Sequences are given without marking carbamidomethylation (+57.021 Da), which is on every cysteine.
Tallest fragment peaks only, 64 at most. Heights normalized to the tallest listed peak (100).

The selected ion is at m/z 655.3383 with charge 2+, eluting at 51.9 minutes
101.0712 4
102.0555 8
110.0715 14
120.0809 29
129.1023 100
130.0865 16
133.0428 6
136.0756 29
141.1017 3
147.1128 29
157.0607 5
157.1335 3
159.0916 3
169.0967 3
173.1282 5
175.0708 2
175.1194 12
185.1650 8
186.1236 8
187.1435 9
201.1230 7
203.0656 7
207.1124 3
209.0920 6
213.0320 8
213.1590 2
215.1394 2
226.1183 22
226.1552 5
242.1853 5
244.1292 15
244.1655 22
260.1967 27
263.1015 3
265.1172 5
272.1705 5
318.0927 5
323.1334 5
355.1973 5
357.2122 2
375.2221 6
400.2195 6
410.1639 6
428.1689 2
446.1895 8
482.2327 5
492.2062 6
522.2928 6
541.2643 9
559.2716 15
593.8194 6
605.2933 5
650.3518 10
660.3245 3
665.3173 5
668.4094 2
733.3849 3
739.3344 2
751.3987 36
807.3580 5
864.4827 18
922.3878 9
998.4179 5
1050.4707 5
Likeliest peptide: SDDKITGAFDLK [confident, 99%]
Modified residues: none | Theoretical neutral mass: 1308.6561 Da | Precursor mass error: +4.5 ppm | Backbone bonds with an ion: 9 of 11 | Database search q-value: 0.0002 | Protein match: VWFD domain-containing protein (DPMN_085264, A0A9D3YFR2) | Position in protein: 2681-2692
Peak annotations: imm F (120.0809); y1-H2O+ (129.1023); y1-NH3+ (130.0865); y1+ (147.1128); a2+ (175.0708); b2+ (203.0656); y2-H2O+ (242.1853); y2+ (260.1967); b3+ (318.0927); y3-H2O+ (357.2122); y3+ (375.2221); b4+ (446.1895); y4+ (522.2928); b5-H2O+ (541.2643); b5+ (559.2716); y6+ (650.3518); b6+ (660.3245); y7-H2O+ (733.3849); y7+ (751.3987); y8+ (864.4827); b10+ (1050.4707)

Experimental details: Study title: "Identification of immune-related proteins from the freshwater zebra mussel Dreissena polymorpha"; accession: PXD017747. The biological material was derived from Dreissena polymorpha. Proteolytic enzyme: trypsin. What were the spectra measured on? Q Exactive HF.